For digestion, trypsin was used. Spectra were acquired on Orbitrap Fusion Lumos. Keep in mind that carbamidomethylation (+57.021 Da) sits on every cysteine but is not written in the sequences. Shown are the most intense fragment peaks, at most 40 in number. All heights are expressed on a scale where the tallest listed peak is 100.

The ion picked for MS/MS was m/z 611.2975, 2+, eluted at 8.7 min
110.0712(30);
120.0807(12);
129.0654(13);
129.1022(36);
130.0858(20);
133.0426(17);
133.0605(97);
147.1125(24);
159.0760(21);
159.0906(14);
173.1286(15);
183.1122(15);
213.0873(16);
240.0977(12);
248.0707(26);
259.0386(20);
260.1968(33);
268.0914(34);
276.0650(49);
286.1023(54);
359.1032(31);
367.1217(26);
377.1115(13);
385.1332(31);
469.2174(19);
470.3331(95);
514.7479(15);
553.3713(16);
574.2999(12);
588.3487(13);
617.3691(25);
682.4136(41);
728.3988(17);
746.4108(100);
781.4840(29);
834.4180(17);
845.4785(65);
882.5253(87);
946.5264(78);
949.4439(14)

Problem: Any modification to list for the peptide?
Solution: Affirmative: oxidation on M6.

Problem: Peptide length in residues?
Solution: It has 10 residues.

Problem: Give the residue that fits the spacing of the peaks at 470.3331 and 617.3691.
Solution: Between the peaks lies a gap of 147.0360, matching methionine (M) with oxidation, for which the residue mass is 147.0354.

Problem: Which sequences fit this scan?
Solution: DCTVEM(+15.99)PILK (0.99)

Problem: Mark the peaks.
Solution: y6 at 746.4108, y4 at 470.3331, y8-CH4SO at 882.5253, y8 at 946.5264, y7 at 845.4785, b2 at 276.0650, y6-CH4SO at 682.4136, y1-H2O at 129.1022, y2 at 260.1968, b3-H2O at 359.1032, y7-CH4SO at 781.4840, a2 at 248.0707, y5 at 617.3691, y1 at 147.1125, y1-NH3 at 130.0858, imm C(cam) at 133.0426, y6-H2O at 728.3988, y5-CH4SO at 553.3713, b3 at 377.1115